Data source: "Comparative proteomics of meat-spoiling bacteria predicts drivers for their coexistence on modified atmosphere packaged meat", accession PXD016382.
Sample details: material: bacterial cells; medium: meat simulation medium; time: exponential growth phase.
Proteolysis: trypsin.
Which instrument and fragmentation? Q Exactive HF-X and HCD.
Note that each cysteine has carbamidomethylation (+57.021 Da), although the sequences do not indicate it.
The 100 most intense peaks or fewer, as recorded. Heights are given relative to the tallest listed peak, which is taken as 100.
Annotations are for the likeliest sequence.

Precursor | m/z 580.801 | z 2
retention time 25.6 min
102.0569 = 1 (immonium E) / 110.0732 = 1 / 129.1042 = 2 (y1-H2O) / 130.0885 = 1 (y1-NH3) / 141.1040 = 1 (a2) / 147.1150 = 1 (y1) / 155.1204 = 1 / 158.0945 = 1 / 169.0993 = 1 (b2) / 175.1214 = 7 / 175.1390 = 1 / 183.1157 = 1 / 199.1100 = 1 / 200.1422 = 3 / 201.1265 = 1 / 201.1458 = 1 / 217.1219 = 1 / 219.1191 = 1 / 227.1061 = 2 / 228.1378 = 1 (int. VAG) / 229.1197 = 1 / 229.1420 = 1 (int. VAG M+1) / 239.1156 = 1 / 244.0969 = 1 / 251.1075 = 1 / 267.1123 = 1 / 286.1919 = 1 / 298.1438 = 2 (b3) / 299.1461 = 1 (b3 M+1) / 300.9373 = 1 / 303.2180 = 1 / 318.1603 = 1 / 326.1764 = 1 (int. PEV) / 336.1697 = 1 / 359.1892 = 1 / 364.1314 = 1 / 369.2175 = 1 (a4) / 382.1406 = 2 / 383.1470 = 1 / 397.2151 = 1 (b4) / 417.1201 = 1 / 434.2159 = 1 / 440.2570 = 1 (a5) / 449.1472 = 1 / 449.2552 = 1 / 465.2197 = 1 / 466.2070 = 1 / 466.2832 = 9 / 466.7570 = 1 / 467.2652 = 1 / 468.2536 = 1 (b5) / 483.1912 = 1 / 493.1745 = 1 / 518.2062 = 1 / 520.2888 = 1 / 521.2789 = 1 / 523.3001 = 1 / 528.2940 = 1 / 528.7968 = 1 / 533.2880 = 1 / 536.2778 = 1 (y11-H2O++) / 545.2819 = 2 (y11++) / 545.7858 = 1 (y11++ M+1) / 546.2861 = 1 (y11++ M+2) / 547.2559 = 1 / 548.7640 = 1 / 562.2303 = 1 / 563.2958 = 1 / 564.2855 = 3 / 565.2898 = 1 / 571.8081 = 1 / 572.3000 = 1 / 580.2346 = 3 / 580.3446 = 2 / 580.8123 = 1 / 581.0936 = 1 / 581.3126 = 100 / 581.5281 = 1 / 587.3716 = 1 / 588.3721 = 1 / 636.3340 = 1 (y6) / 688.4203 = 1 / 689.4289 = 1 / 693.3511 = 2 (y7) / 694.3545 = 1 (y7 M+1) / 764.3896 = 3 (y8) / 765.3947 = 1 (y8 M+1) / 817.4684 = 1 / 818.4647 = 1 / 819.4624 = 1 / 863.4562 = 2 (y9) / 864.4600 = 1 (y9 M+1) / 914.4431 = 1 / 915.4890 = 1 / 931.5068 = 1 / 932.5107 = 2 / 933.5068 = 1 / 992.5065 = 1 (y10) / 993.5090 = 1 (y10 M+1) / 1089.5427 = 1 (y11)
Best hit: APEVAGASTTEK
Assignment confidence: 0.99
Modified residues: none
Formula: C48H81N13O20
Matched intensity: 14%
Bonds covered: 7 of 11
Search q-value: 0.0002
Neutral mass: 1159.587 Da
Residues the ladder does not order: A7-E11